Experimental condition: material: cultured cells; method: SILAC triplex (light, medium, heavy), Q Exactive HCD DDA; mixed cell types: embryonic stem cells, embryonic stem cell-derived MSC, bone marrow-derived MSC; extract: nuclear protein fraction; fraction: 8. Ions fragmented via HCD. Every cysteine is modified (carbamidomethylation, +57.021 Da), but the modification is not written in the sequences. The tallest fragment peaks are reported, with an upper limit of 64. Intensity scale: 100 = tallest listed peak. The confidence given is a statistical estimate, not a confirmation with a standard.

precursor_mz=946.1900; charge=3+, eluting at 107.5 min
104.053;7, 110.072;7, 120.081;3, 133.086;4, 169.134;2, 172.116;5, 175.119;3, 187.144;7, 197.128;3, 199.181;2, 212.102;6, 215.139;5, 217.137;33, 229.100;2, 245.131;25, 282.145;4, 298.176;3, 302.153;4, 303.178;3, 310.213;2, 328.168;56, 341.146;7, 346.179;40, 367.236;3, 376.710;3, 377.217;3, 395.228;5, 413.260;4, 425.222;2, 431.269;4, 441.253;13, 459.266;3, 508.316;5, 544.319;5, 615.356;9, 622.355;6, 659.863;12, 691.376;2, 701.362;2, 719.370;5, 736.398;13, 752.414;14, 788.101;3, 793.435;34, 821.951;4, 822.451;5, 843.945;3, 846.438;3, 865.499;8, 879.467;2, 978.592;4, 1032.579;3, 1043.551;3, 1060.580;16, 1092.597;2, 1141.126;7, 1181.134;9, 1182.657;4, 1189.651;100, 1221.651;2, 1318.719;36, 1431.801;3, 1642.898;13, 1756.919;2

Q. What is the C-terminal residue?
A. Arginine, written R.

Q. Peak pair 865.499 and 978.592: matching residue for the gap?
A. Gap: 113.093 | Match: leucine or isoleucine (L/I) | Residue mass: 113.084

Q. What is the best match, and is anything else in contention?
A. MITIPPSILNNPNIPNEIIHALQAGR
Est. probability: 0.99
Lower-ranked matches: none

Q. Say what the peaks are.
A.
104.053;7 imm. M, 110.072;7 imm. H, 120.081;3 unknown, 133.086;4 unknown, 169.134;2 unknown, 172.116;5 unknown, 175.119;3 y1, 187.144;7 internal-IT-CO, 197.128;3 internal-IT-H2O, 199.181;2 unknown, 212.102;6 internal-NP, 215.139;5 internal-IT, 217.137;33 a2, 229.100;2 unknown, 245.131;25 b2, 282.145;4 internal-PPS, 298.176;3 internal-PSI, 302.153;4 unknown, 303.178;3 y3, 310.213;2 unknown, 328.168;56 b3-H2O, 341.146;7 internal-PNE, 346.179;40 b3, 367.236;3 unknown, 376.710;3 y7++, 377.217;3 unknown, 395.228;5 internal-IPPS, 413.260;4 unknown, 425.222;2 unknown, 431.269;4 a4, 441.253;13 b4-H2O, 459.266;3 b4, 508.316;5 internal-PPSIL, 544.319;5 y5, 615.356;9 y6, 622.355;6 internal-PPSILN, 659.863;12 y12++, 691.376;2 unknown, 701.362;2 unknown, 719.370;5 unknown, 736.398;13 unknown, 752.414;14 y7, 788.101;3 unknown, 793.435;34 unknown, 821.951;4 y15++, 822.451;5 y15++ isotope, 843.945;3 unknown, 846.438;3 unknown, 865.499;8 y8, 879.467;2 unknown, 978.592;4 y9, 1032.579;3 unknown, 1043.551;3 unknown, 1060.580;16 unknown, 1092.597;2 y20++, 1141.126;7 y21++, 1181.134;9 y22-NH3++, 1182.657;4 unknown, 1189.651;100 y22++, 1221.651;2 unknown, 1318.719;36 y12, 1431.801;3 y13, 1642.898;13 y15, 1756.919;2 unknown

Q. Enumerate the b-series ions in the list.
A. b2, b3 and b4.

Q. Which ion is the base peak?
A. m/z 1189.651 represents y22++, namely the last 22 residues (PPSILNNPNIPNEIIHALQAGR), charge 2+.